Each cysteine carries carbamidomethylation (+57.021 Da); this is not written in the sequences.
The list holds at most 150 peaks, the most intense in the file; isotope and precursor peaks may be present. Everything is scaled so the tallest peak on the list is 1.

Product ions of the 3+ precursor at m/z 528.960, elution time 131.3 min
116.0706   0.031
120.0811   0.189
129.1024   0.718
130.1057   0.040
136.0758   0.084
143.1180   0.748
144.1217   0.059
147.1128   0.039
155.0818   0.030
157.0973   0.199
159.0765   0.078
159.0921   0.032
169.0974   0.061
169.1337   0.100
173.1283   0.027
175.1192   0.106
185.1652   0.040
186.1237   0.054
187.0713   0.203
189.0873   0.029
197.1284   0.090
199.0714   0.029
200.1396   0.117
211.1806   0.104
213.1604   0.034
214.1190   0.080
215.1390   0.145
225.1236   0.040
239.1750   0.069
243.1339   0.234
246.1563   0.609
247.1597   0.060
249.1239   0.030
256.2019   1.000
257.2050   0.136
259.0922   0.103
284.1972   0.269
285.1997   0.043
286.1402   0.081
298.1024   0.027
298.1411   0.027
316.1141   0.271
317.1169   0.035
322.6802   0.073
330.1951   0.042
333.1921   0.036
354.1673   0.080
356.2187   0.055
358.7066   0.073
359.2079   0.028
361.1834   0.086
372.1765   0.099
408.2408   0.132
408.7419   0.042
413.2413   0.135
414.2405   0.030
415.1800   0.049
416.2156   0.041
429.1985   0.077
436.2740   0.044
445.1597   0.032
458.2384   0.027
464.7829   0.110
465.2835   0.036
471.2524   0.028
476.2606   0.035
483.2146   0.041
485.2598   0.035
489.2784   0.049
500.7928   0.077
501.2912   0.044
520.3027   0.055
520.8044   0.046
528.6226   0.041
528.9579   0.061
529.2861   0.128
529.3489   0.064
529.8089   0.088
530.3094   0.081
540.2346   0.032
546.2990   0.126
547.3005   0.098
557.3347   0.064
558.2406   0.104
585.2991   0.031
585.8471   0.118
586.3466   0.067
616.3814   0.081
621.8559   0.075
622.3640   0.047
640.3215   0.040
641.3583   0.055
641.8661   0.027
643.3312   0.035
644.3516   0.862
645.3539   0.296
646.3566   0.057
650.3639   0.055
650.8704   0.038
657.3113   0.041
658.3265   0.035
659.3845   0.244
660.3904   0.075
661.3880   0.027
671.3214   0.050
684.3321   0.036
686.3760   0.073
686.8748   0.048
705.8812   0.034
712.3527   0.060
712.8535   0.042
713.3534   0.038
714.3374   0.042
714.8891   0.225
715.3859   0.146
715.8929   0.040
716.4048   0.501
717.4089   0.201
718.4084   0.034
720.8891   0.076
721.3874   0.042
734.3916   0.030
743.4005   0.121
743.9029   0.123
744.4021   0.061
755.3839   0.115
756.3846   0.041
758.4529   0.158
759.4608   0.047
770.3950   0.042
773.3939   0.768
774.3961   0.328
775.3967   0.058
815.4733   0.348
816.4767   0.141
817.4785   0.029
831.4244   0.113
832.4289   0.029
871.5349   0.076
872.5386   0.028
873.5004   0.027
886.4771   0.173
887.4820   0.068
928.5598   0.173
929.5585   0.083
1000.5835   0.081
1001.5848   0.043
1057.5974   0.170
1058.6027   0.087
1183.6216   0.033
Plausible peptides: unidentified
Measured neutral mass: 1583.858 Da

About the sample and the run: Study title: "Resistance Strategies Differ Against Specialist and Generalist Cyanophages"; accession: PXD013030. Proteolytic enzyme: trypsin. Spectra were recorded on Q Exactive using HCD fragmentation.